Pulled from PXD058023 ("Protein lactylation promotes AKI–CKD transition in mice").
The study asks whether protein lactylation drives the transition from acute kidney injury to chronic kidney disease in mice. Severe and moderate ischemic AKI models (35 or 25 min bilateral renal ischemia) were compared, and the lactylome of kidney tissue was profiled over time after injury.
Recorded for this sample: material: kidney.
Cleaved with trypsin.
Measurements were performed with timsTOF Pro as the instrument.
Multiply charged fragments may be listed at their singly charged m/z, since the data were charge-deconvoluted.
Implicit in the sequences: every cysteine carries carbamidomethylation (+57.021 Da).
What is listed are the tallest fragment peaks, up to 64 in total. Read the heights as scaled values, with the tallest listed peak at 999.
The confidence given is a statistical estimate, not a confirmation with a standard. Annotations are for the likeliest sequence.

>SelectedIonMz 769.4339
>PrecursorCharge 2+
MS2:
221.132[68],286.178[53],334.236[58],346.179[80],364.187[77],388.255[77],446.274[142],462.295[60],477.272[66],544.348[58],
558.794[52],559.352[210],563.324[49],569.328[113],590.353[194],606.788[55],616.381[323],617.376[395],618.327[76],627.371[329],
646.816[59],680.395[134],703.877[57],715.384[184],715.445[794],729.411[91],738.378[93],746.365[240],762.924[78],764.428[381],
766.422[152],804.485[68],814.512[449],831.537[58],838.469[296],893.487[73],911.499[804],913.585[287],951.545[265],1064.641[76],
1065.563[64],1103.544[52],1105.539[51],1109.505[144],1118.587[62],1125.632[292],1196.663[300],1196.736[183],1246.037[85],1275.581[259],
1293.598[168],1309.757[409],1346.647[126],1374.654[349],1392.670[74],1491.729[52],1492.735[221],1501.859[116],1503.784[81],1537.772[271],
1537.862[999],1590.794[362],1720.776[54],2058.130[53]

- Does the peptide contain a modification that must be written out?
  Yes, report hydroxyisobutyrylation on K5.

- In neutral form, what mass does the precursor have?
  By the relation M = (m/z − 1.00728) × 2, M is 1536.853 Da.

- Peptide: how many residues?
  12 residues.

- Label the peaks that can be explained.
  388.26  y_3
764.43  y_6
911.50  y_7
1125.63  y_8
563.32  y_8++
1196.66  y_9
1309.76  y_10
627.37  b_5
893.49  y_7-H2O
1537.86  precursor

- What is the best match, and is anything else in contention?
  VELAK[hydroxyisobutyryl]FFQTQIK, 0.90